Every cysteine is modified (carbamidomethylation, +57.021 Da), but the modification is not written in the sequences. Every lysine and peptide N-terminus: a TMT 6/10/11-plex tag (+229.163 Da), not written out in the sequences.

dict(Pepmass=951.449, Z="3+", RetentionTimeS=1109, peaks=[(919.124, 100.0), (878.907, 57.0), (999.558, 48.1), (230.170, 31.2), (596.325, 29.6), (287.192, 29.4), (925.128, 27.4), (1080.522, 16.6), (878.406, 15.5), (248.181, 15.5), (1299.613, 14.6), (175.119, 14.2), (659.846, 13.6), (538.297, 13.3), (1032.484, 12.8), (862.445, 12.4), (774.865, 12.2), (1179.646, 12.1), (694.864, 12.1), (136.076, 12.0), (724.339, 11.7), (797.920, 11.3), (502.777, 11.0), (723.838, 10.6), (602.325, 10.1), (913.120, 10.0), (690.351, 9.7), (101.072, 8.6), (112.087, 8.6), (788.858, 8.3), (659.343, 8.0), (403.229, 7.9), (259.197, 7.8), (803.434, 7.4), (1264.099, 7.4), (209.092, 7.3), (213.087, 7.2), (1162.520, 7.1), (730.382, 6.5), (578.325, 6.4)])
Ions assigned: y1 +R (175.119), y8 (690.351), y9 +L (803.434), y11 +PV (999.558), b1 +G (287.192), b4 +PPD (596.325), b8 (1032.484), b11^2+ +EER (723.838), y13-98 (1179.646), b14-98^2+ (878.406), a1 (259.197), immonium R-17 (112.087), tag ion (230.170), b11^2+ M+1 (724.339)
Sequence: GPPDFSSDEEREPT[Phospho]PVLGSGASVGR
Chance of being right: 0.90
Could also be: none in contention
PTMs: phosphorylation on T14; Elemental formula: C115[13C]4H188N32[15N]O46P; Theoretical neutral mass: 2851.3228 Da; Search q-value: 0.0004; Precursor neutral mass: 2851.325 Da; Order taken from the database: P2-D4, F5-D8, E9-R11, E12-T14, P15-V16, G18-G24

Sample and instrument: Sample species: Mus musculus. Conditions of this sample: method: TMT labelled, phosphopeptide enrichment, LC-MS/MS. Protease: trypsin. The peptide ions were fragmented by HCD.